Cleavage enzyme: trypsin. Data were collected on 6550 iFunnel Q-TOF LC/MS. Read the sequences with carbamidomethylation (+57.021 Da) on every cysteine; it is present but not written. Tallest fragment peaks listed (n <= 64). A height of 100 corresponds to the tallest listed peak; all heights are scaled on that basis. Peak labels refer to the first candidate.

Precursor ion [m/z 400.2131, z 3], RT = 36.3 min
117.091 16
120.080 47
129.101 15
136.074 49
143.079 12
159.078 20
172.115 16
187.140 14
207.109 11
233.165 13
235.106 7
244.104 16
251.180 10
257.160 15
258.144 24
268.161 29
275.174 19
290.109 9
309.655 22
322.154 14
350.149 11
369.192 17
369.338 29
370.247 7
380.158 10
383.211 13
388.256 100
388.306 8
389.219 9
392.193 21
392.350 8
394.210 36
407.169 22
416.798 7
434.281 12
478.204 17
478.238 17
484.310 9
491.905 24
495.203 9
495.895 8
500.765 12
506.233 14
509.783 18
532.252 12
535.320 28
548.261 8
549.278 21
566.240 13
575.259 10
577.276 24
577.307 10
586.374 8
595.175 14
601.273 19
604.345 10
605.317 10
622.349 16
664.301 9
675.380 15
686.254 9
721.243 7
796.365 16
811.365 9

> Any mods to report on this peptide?
No reportable modification.

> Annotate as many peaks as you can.
120.080 imm(F) | 129.101 y1-H2O | 136.074 imm(Y) | 235.106 int SF | 244.104 int WG | 257.160 y2-H2O | 258.144 y2-NH3 | 268.161 y4^2 | 275.174 y2 | 322.154 a2 | 350.149 b2 | 388.256 y3 | 389.219 int FLQ | 394.210 p-H2O^3 | 407.169 b3 | 478.238 a4 | 506.233 b4 | 535.320 y4 | 549.278 a5 | 577.276 b5 | 604.345 y5-H2O | 605.317 y5-NH3 | 622.349 y5 | 664.301 b6 | 675.380 y6-H2O | 811.365 b7

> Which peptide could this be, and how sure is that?
YWGVASFLQK
How sure: confident

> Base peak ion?
m/z 388.256 is labelled y3, which refers to the last 3 residues (LQK), charge 1+.

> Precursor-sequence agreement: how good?
Theory gives m/z 400.2134; the error is then -0.6 ppm.

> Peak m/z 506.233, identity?
m/z 506.233 is identified as b4, representing the first 4 residues (YWGV), charge 1+.

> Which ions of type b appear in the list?
b2, b3, b4, b5, b6 and b7.